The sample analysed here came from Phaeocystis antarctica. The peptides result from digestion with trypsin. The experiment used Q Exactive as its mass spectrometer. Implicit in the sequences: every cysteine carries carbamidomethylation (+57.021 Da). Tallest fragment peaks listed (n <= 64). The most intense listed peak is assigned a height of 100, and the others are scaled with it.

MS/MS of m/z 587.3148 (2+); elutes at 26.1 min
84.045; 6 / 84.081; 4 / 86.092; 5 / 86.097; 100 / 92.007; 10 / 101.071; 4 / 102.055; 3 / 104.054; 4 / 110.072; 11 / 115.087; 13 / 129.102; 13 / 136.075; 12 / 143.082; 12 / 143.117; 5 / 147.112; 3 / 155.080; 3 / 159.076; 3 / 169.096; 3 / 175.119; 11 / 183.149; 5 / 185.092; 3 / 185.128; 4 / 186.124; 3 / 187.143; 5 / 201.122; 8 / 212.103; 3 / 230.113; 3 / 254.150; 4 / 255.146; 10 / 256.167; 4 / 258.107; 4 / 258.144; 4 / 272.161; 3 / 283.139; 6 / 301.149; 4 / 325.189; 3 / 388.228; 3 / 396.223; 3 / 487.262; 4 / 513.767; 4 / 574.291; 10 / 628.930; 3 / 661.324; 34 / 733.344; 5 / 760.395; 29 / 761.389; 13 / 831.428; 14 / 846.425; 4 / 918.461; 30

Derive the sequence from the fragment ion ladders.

Precursor m/z 587.3148 at 2+ works out to 1172.615 Da neutral mass.

y series from the C-terminal end, starting value H2O + H+ (19.018):
y1 175.119: +156.101 = R
y? 487.262: +312.143 = a gap (residues unknown)
y? 574.291: +87.029 = S
y? 661.324: +87.033 = S
y? 760.395: +99.071 = V
y? 831.428: +71.033 = A
y? 918.461: +87.033 = S
Remaining mass between the last y ion and MH+: 255.16 = a gap, perhaps R + V

The b ions, taken from the N-terminus, build up from a proton (1.007):
b2 143.082: +142.075 = maybe A + A
b3 256.167: +113.085 = L/I

From these steps alone: [142.075]LSAVSS[312.143]R. L stands for leucine or isoleucine, which have the same mass.

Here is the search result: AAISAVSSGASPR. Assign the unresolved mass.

Gap 142.075 -> AA (142.074)
Gap 312.143 -> GASP (312.143)
The peptide's calculated mass is 1172.615 Da.

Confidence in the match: 99%
Fragment assignments: 175.119 y1 | 487.262 y5 | 574.291 y6 | 661.324 y7 | 760.395 y8 | 831.428 y9 | 918.461 y10 | 143.082 b2 | 256.167 b3 | 255.146 y2-17 | 325.189 b4-18 | 396.223 b5-18 | 115.087 a2 | 159.076 int SA | 185.092 int SP | 185.128 int AI | 201.122 int IS | 254.150 int AIS-18 | 258.144 int SAV | 272.161 int AIS | 86.097 imm(L/I)